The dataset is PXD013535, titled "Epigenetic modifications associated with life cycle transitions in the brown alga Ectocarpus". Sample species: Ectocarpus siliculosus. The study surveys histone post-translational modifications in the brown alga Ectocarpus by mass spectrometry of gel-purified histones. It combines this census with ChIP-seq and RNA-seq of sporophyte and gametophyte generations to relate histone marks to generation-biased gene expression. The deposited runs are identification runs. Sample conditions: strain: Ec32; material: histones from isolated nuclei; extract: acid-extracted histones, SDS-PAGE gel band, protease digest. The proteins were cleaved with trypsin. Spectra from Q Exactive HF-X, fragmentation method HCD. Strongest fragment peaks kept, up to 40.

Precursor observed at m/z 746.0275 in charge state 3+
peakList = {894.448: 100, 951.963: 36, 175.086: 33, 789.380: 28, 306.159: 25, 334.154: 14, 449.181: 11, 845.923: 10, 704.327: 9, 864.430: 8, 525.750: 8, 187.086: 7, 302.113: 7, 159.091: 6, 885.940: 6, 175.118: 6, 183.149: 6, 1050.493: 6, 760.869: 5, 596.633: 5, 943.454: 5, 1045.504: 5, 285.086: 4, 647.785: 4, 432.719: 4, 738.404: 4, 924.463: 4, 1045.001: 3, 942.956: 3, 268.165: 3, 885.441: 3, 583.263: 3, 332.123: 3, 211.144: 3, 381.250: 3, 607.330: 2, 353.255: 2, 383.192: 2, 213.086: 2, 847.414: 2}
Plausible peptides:
1. FWDPLGLLEDADQERFER (confidence 99%)
Monoisotopic mass: 2235.0596 Da
Bonds covered: 13 of 17
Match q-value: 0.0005
Measured neutral mass: 2235.061 Da
What each peak is:
m/z 894.448: y15^2
m/z 951.963: y16^2
m/z 789.380: y13^2
m/z 306.159: a2
m/z 334.154: b2
m/z 449.181: b3
m/z 845.923: y14^2
m/z 704.327: y11^2
m/z 864.430: y6
m/z 525.750: y8^2
m/z 302.113: internal WD
m/z 159.091: imm W
m/z 885.940: y15-NH3^2
m/z 175.118: y1
m/z 183.149: internal PL-CO
m/z 1050.493: y8
m/z 760.869: y12^2
m/z 596.633: y15^3
m/z 943.454: y16-NH3^2
m/z 1045.504: y17^2 13C
m/z 647.785: y10^2
m/z 432.719: y6^2
m/z 1045.001: y17^2
m/z 942.956: y16-H2O^2
m/z 268.165: internal PLG
m/z 885.441: y15-H2O^2
m/z 583.263: y9^2
m/z 211.144: internal PL
m/z 381.250: internal PLGL
m/z 607.330: y4
m/z 383.192: internal DPLG
m/z 213.086: internal DP